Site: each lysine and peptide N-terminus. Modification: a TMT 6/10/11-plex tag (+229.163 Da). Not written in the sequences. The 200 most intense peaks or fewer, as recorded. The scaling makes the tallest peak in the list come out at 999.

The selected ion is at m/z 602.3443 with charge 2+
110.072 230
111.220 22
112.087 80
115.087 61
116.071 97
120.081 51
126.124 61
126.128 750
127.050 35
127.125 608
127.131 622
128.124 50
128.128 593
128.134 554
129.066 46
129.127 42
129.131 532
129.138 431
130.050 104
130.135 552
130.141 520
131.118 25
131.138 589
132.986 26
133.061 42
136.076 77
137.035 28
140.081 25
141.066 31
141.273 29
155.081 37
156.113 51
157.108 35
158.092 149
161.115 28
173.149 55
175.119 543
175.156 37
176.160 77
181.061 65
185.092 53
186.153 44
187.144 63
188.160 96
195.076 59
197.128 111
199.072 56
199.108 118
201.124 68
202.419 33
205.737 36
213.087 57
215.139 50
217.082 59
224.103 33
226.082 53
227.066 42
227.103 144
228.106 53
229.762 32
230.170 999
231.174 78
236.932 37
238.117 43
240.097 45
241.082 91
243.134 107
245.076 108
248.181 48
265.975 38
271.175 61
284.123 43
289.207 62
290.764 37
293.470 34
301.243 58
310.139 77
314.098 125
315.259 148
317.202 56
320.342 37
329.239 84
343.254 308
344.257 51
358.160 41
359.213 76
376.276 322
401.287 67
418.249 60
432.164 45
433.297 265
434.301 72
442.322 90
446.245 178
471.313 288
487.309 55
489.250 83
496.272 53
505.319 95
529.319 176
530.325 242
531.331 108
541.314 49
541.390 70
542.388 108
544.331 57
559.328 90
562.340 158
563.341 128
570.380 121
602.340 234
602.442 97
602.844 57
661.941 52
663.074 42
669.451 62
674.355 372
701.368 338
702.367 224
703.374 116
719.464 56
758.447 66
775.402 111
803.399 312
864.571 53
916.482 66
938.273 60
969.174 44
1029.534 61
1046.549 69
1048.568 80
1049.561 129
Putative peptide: SEIDELLR
Estimated confidence: 0.99
Next best: none
Mods: only the fixed ones; Formula: C49[13C]4H91N12[15N]O18; Calculated monoisotopic mass: 1202.6710 Da; Explained intensity: 56%; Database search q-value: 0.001; Protein's organism: Pisum sativum; Residues whose order the peaks leave open: none
Fragment assignments: imm R-NH3 at 112.087; tag reporter at 126.124; tag reporter at 126.128; tag reporter at 127.125; tag reporter at 127.131; tag reporter at 128.124; tag reporter at 128.128; tag reporter at 128.134; tag reporter at 129.127; tag reporter at 129.131; tag reporter at 129.138; tag reporter at 130.135; tag reporter at 130.141; tag reporter at 131.138; y1-H2O at 157.108; y1-NH3 at 158.092; y1 at 175.119; cleaved tag at 230.170; cleaved tag 13C at 231.174; y2-NH3 at 271.175; a1 at 289.207; b1 at 317.202; int. EID at 358.160; y3 at 401.287; a2 at 418.249; b2 at 446.245; y4 at 530.325; y4 13C at 531.331; b3-H2O at 541.314; b3 at 559.328; precursor++ at 602.340; precursor++ 13C at 602.844; b4 at 674.355; y6 at 758.447; a5 at 775.402; b5 at 803.399; b6 at 916.482

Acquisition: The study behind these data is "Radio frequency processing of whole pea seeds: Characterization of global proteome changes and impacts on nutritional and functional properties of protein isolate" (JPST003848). The sample was prepared from Lathyrus oleraceus subsp. oleraceus. The sample: material: seed protein isolate. Enzyme used for proteolysis: trypsin. Spectra were recorded on Q Exactive using HCD fragmentation.